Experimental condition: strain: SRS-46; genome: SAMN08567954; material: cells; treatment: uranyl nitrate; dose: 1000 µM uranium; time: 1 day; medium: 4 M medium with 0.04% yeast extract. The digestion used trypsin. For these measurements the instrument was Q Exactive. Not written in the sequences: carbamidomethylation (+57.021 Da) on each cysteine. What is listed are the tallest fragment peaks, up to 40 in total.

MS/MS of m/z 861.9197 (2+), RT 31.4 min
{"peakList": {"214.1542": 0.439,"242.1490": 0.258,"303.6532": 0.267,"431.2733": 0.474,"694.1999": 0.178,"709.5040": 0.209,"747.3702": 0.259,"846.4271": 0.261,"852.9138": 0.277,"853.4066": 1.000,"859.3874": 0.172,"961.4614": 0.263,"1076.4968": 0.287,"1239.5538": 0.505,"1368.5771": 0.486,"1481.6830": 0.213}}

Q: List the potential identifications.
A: {"QLLEYDDVSNDQRK": 0.99}

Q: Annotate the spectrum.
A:
214.1542 → a2
242.1490 → b2
431.2733 → y3
747.3702 → y6
846.4271 → y7
852.9138 → prec-H2O²⁺
853.4066 → prec-NH3²⁺
859.3874 → b7-H2O
961.4614 → y8
1076.4968 → y9
1239.5538 → y10
1368.5771 → y11
1481.6830 → y12

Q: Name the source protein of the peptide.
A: Protein translocase subunit SecA (secA, A0A8I1B1M5, Burkholderia cepacia), residues 654 to 667 (not unique: other genes encoding it, 1).

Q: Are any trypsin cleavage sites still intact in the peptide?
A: The count is 1, after R13.